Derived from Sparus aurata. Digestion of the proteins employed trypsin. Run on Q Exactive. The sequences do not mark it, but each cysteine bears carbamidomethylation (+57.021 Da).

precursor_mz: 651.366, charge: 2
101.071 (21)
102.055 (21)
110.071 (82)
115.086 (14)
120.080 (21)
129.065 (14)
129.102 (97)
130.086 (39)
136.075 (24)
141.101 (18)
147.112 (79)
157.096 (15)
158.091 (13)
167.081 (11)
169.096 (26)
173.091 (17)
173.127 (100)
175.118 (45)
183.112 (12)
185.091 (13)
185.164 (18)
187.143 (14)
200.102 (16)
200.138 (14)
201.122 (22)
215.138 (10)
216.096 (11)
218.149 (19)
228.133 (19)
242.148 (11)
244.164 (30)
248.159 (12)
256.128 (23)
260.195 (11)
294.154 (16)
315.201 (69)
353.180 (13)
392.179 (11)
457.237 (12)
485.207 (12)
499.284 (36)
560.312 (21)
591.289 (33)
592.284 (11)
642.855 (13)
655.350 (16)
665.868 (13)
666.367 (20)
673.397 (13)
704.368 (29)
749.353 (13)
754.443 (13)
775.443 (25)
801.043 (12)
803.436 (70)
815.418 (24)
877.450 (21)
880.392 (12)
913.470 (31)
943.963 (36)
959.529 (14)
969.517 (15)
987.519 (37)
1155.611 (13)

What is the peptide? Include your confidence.
RVYGDIVPSPAK
Conf.: 99%

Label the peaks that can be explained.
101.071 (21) [unassigned]
102.055 (21) [unassigned]
110.071 (82) [unassigned]
115.086 (14) [unassigned]
120.080 (21) [unassigned]
129.065 (14) [unassigned]
129.102 (97) [y1-H2O]
130.086 (39) [y1-NH3]
136.075 (24) [Y immonium]
141.101 (18) [unassigned]
147.112 (79) [y1]
157.096 (15) [unassigned]
158.091 (13) [unassigned]
167.081 (11) [unassigned]
169.096 (26) [unassigned]
173.091 (17) [unassigned]
173.127 (100) [unassigned]
175.118 (45) [unassigned]
183.112 (12) [unassigned]
185.091 (13) [unassigned]
185.164 (18) [unassigned]
187.143 (14) [unassigned]
200.102 (16) [unassigned]
200.138 (14) [y2-H2O]
201.122 (22) [y2-NH3]
215.138 (10) [unassigned]
216.096 (11) [unassigned]
218.149 (19) [y2]
228.133 (19) [unassigned]
242.148 (11) [unassigned]
244.164 (30) [unassigned]
248.159 (12) [unassigned]
256.128 (23) [internal SPA]
260.195 (11) [unassigned]
294.154 (16) [unassigned]
315.201 (69) [y3]
353.180 (13) [internal PSPA]
392.179 (11) [unassigned]
457.237 (12) [unassigned]
485.207 (12) [unassigned]
499.284 (36) [y5]
560.312 (21) [unassigned]
591.289 (33) [b5]
592.284 (11) [unassigned]
642.855 (13) [unassigned]
655.350 (16) [unassigned]
665.868 (13) [unassigned]
666.367 (20) [unassigned]
673.397 (13) [unassigned]
704.368 (29) [b6]
749.353 (13) [unassigned]
754.443 (13) [unassigned]
775.443 (25) [a7]
801.043 (12) [unassigned]
803.436 (70) [b7]
815.418 (24) [unassigned]
877.450 (21) [unassigned]
880.392 (12) [unassigned]
913.470 (31) [unassigned]
943.963 (36) [unassigned]
959.529 (14) [a9]
969.517 (15) [b9-H2O]
987.519 (37) [b9]
1155.611 (13) [b11]

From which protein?
Succinate-semialdehyde dehydrogenase (ALDH5A1, A0A671WHH4), residues 183 to 194.

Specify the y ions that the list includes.
y1, y2, y3 and y5.

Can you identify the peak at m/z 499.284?
m/z 499.284 is due to y5, that is, the last 5 residues (PSPAK), charge 1+.

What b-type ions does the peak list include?
b5, b6, b7, b9 and b11.